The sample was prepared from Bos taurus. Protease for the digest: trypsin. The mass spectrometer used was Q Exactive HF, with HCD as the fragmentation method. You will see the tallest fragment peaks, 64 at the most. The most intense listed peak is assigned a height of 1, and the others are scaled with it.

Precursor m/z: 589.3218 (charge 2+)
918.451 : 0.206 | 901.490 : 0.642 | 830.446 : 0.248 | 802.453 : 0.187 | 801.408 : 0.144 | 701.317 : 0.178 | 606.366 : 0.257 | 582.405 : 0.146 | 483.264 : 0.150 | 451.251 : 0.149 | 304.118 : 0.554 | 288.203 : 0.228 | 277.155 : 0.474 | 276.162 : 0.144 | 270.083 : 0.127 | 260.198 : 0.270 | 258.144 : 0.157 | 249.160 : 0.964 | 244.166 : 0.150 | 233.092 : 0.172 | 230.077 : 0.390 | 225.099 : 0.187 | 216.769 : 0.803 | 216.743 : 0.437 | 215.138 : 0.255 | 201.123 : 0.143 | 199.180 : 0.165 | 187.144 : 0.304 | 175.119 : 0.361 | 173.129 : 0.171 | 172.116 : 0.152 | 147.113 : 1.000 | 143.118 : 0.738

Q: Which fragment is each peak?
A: 147.11 y1 | 249.16 a2 | 901.49 y8 | 277.16 b2 | 260.20 y2 | 606.37 y5 | 830.45 y7 | 918.45 b8 | 451.25 y8^2

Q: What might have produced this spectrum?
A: LYASHAQFIK (0.99)